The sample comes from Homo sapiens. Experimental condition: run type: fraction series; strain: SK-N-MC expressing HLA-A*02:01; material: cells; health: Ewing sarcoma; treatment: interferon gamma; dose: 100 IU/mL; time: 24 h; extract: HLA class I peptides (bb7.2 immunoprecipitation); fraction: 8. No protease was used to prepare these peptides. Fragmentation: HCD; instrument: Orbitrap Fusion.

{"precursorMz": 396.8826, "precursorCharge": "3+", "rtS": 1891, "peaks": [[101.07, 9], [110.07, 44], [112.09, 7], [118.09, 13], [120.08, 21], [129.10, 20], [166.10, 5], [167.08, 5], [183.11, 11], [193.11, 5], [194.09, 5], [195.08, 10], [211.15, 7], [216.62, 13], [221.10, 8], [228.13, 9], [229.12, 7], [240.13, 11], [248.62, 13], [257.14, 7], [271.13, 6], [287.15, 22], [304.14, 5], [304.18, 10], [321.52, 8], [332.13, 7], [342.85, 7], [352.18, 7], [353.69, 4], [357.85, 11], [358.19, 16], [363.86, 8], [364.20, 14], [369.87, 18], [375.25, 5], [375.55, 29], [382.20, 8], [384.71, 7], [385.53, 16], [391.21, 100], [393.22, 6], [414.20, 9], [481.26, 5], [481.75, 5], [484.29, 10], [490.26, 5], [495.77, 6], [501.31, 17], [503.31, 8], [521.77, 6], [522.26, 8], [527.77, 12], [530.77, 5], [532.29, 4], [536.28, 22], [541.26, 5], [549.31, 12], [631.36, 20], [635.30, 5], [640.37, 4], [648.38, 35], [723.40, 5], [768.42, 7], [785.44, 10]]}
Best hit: KQM[Oxidation]HFRVQV
Estimated confidence: very high, 99%
Next best: none in contention
Formula: C52H85N17O13S | Theoretical neutral mass: 1187.6233 Da | Error: +2.2 ppm | Share of listed intensity explained: 57% | Bonds covered: 5 of 8 | From protein: Cytoplasmic 60S subunit biogenesis factor ZNF622 (ZNF622, Q969S3) | Location: 467-475 | Taxon: Homo sapiens
Fragment matches:
| m/z | ion |
|---|---|
| 391.21 | prec-NH3+++ |
| 110.07 | imm. H |
| 648.38 | y5 |
| 375.55 | prec-CH4SO+++ |
| 536.28 | b8++ |
| 120.08 | b2-H2O++ |
| 631.36 | y5-NH3 |
| 501.31 | y4 |
| 118.09 | y1 |
| 527.77 | b8-NH3++ |
| 240.13 | b2-NH3 |
| 785.44 | y6 |
| 484.29 | y4-NH3 |
| 304.18 | FR internal |
| 414.20 | b6-NH3++ |
| 228.13 | y2-H2O |
| 101.07 | imm. Q |
| 522.26 | y8-NH3++ |
| 768.42 | y6-NH3 |
| 229.12 | y2-NH3 |
| 384.71 | y6-NH3++ |
| 112.09 | imm. R-NH3 |
| 393.22 | y6++ |
| 271.13 | b4++ |
| 541.26 | b4 |
| 530.77 | y8++ |